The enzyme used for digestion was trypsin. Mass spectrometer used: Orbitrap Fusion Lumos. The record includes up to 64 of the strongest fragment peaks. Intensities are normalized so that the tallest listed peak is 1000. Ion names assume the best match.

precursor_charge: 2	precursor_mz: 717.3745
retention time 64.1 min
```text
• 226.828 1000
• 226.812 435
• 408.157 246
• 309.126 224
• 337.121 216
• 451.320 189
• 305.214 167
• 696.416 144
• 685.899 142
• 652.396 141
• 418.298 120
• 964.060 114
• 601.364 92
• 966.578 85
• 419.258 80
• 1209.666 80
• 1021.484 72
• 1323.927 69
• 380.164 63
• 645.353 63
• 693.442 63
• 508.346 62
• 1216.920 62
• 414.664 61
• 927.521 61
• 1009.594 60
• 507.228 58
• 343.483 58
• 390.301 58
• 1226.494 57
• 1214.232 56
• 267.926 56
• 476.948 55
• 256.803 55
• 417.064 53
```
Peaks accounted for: {"y1 +K[TMTpro]": 451.320, "y2 +G": 508.346, "y4 +SG": 652.396, "y6 +FQ": 927.521, "b2 +[Acetyl]-MY": 337.121, "b3 +A": 408.157, "b4 +V": 507.228, "a2": 309.126, "a3": 380.164, "whole tag": 305.214}
Proposed peptide: [Acetyl]-MYAVFQSGGK[TMTpro]
Reliability: almost certain, 99%
Other contenders: none in contention
Modified residues: acetylation on the N-terminus and a TMTpro tag on K10
Monoisotopic mass: 1432.7345 Da
Precursor error: -0.1 ppm
Matched intensity: 31%
Backbone bonds with an ion: 6 of 9
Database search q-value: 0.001
Residues the ladder does not order: M1-Y2, F5-Q6, S7-G8